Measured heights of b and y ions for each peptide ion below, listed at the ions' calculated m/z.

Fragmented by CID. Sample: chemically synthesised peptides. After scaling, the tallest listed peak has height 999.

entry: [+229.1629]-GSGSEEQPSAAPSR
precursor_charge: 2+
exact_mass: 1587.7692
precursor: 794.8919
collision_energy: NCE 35
M/Z,Intensity,label
287.1917,50,b1
343.1850,20,y7^2
359.2037,180,y3
374.2237,70,b2
430.2408,140,y4
431.2452,100,b3
501.2780,80,y5
518.2772,120,b4
536.2569,20,y10^2
588.3100,70,y6
647.3198,569,b5
685.3628,689,y7
776.3624,829,b6
813.4213,519,y8
904.4210,999,b7
942.4639,450,y9
1001.4737,30,b8
1071.5065,110,y10
1088.5057,130,b9
1158.5386,90,y11
1159.5428,350,b10
1215.5601,180,y12
1230.5800,559,b11
1302.5920,140,y13
1414.6648,130,b13

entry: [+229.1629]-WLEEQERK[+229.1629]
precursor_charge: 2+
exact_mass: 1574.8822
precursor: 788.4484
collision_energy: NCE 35
M/Z,Intensity,label
376.2757,999,y1
395.2426,35,y4^2
416.2495,473,b1
524.2852,53,y6^2
529.3336,298,b2
532.3768,683,y2
580.8273,123,y7^2
600.8141,350,b7^2
658.3762,894,b3
915.4774,193,b5
918.5206,421,y5
1044.5199,614,b6
1047.5632,263,y6
1160.6472,508,y7
1200.6211,736,b7

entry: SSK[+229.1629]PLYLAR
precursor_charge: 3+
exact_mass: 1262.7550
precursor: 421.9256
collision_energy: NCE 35
M/Z,Intensity,label
175.0713,30,b2
266.6682,20,b3^2
315.1946,10,b4^2
359.2401,50,y3
366.7238,999,y6^2
371.7367,150,b5^2
453.2683,50,b6^2
509.8104,20,b7^2
522.3035,140,y4
532.3292,380,b3
545.3289,60,b8^2
635.3875,20,y5
732.4403,80,y6

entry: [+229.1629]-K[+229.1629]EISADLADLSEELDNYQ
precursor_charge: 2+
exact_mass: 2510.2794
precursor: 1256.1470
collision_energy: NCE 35
M/Z,Intensity,label
539.2096,10,y4
587.4281,100,b1
652.2937,40,y5
701.4031,699,b9^2
716.4707,150,b2
757.9451,140,b10^2
781.3363,20,y6
801.4612,130,b11^2
829.5547,140,b3
865.9825,140,b12^2
910.3788,20,y7
916.5868,150,b4
930.5038,390,b13^2
987.0458,180,b14^2
987.6239,290,b5
997.4109,20,y8
1044.5592,659,b15^2
1101.5807,929,b16^2
1102.6509,979,b6
1110.4950,60,y9
1183.1124,999,b17^2
1215.7349,210,b7
1225.5219,20,y10
1286.7720,270,b8
1401.7990,729,b9
1409.6431,30,y12
1514.8831,300,b10
1601.9150,90,b11
1730.9576,120,b12
1860.0002,100,b13
1973.0844,40,b14

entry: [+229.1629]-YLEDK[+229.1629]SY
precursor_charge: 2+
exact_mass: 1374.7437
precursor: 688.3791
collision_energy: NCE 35
M/Z,Intensity,label
393.2336,230,b1
506.3176,130,b2
554.3262,250,b5^2
597.8422,180,b6^2
626.3711,949,y3
635.3602,240,b3
741.3980,210,y4
750.3871,999,b4
870.4406,190,y5
983.5247,290,y6

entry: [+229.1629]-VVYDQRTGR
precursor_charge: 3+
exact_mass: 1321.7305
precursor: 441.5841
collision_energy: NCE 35
M/Z,Intensity,label
175.1190,10,y1
309.1775,999,y5^2
329.2386,10,b1
333.1881,20,y3
428.3070,20,b2
574.8167,20,b8^2
591.3704,10,b3
706.3973,420,b4

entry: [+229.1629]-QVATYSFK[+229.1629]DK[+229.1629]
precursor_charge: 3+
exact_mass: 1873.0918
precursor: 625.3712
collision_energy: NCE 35
M/Z,Intensity,label
358.2288,190,b1
376.2757,568,y1
424.7839,69,y3^2
457.2972,155,b2
491.3027,103,y2
498.3181,103,y4^2
528.3343,103,b3
541.8342,138,y5^2
673.8896,172,y7^2
692.4055,138,b8^2
709.4082,482,y8^2
749.9189,999,b9^2
758.9424,534,y9^2
792.4453,52,b5
848.5605,34,y3
879.4774,52,b6
1082.6610,17,y5

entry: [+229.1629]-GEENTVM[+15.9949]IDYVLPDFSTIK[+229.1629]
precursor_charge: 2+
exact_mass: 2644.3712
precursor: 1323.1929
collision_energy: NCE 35
M/Z,Intensity,label
376.2757,51,y1
416.2343,26,b2
489.3598,51,y2
545.2769,77,b3
590.4075,77,y3
659.3198,102,b4
677.4395,102,y4
760.3675,154,b5
824.5079,461,y5
859.4359,256,b6
939.5349,51,y6
943.5128,51,y14^2
1006.4713,128,b7
1036.5876,999,y7
1119.5553,154,b8
1149.6716,461,y8
1234.5823,359,b9
1248.7401,128,y9
1397.6456,154,b10
1411.8035,410,y10
1496.7140,282,b11
1526.8303,154,y11
1609.7981,333,b12
1639.9144,51,y12
1786.9498,77,y13
1821.8778,128,b14

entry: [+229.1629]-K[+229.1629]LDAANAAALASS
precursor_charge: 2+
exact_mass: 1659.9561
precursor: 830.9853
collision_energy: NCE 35
M/Z,Intensity,label
536.3318,60,b6^2
571.8503,190,b7^2
587.4281,20,b1
607.3689,649,b8^2
700.5121,999,b2
734.9481,250,b11^2
778.4641,470,b12^2
815.5391,80,b3
1071.6562,20,b6
1142.6934,30,b7
1213.7305,40,b8

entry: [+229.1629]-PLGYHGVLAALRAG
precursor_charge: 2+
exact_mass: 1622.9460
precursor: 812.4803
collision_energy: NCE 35
M/Z,Intensity,label
416.2616,20,y4
440.3070,20,b2
477.2740,30,b7^2
487.2987,20,y5
497.3285,40,b3
533.8160,40,b8^2
558.3358,40,y6
569.3345,70,b9^2
592.8304,10,y12^2
604.8531,40,b10^2
649.3724,10,y13^2
660.3918,50,b4
661.3951,20,b11^2
671.4199,40,y7
739.4457,100,b12^2
770.4883,30,y8
774.9642,999,b13^2
797.4507,60,b5
827.5098,50,y9
854.4722,20,b6
953.5406,30,b7
964.5687,60,y10
1066.6246,20,b8
1127.6320,30,y11
1137.6617,20,b9
1184.6534,50,y12
1208.6989,20,b10
1297.7375,10,y13

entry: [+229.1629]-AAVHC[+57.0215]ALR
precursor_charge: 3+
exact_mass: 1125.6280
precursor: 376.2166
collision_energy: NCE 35
M/Z,Intensity,label
175.1190,60,y1
260.1390,60,y4^2
288.2030,60,y2
301.2073,50,b1
304.6895,559,b4^2
328.6685,450,y5^2
359.2401,300,y3
372.2444,40,b2
384.7048,80,b5^2
420.2234,130,b6^2
471.3128,999,b3
476.7654,60,b7^2
519.2708,989,y4
608.3718,90,b4
656.3297,50,y5